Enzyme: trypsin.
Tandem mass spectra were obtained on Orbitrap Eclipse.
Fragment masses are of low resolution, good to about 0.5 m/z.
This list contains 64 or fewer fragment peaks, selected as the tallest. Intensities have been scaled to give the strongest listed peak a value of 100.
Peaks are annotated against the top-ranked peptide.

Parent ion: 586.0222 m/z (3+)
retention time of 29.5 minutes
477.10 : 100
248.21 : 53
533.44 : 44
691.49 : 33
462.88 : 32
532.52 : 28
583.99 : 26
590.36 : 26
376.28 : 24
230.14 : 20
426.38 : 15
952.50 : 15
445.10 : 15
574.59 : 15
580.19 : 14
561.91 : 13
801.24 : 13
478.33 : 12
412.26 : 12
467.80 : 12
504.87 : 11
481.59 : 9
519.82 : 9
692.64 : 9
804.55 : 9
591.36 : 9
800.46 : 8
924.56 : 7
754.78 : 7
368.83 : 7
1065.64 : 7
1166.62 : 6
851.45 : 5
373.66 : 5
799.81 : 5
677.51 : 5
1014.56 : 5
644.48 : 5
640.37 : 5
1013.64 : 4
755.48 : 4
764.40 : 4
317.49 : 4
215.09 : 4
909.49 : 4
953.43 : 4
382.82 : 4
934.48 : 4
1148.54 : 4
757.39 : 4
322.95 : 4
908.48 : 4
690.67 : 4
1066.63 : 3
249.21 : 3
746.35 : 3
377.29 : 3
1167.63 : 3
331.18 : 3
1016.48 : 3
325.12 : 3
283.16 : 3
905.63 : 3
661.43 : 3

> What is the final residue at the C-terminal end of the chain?
That is lysine (K).

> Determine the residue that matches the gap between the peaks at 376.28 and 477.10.
Taking the difference yields 100.82, in agreement with threonine (T), residue mass 101.05.

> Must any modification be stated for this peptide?
Affirmative: a TMT 6/10/11-plex tag on the N-terminus and a TMT 6/10/11-plex tag on K11.

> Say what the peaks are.
376.28	y1
477.10	y2
1166.62	y8
583.99	y8++
590.36	b3
677.51	b4
533.44	b7++
640.37	b9++
580.19	precursor-H2O+++
591.36	b3 iso1
1167.63	y8 iso1

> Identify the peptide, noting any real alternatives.
  (+229.16)-FNVSLIYGRTK(+229.16) (high, 99%)

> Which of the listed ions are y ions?
y1, y2 and y8.